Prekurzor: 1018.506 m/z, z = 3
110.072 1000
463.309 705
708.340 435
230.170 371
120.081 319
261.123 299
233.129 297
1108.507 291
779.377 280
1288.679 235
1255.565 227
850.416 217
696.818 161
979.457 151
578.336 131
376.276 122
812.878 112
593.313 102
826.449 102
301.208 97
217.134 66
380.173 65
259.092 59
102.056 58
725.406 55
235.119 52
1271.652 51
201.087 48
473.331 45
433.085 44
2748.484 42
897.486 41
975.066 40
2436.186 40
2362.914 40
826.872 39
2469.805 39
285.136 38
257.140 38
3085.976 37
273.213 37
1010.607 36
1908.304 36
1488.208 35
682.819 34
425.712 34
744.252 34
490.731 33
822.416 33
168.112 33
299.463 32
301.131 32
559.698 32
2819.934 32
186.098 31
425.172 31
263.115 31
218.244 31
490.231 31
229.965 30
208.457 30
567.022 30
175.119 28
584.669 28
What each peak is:
- y1 +K[TMT6plex], 376.276
- y2 +S, 463.309
- y3 +D, 578.336
- y4 +F, 725.406
- y5 +T, 826.449
- y6 +A, 897.486
- y9 +PFF, 1288.679
- b1 +[TMT6plex]-A, 301.208
- b3 +YE, 593.313
- b4 +D, 708.340
- b5 +A, 779.377
- b6 +A, 850.416
- b7 +E, 979.457
- b8 +E, 1108.507
- b9 +F, 1255.565
- b10²⁺ +H, 696.818
- b12²⁺ +PY, 826.872
- y9-NH3, 1271.652
- a1, 273.213
- a6, 822.416
- internal-AE, 201.087
- internal-PY-CO, 233.129
- internal-HP, 235.119
- internal-FH-CO, 257.140
- internal-EE, 259.092
- internal-PY, 261.123
- internal-FH, 285.136
- E immonium, 102.056
- H immonium, 110.072
- F immonium, 120.081
- tag ion, 230.170
First choice: [TMT6plex]-AYEDAAEEFHPYIPFFATFDSK[TMT6plex], probability 0.99
Molecular formula: C140[13C]8H203N27[15N]2O41; Cleavages seen: 17 of 21; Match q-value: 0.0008; Source protein: Calsequestrin-1 (Casq1, O09165); Taxon: Mus musculus; Neutral mass: 3052.496 Da

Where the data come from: The sample is from Mus musculus. Sample details: strain: C57BL/6 background; material: tibialis anterior muscle; health: mixed: healthy and Duchenne muscular dystrophy models; time: 16 weeks of age; multiplexed genotypes: wild type, mdx, mdx52 (3 mice each); fraction: IEF fraction 69. Digestion was done with trypsin. Measured on Q Exactive (HCD).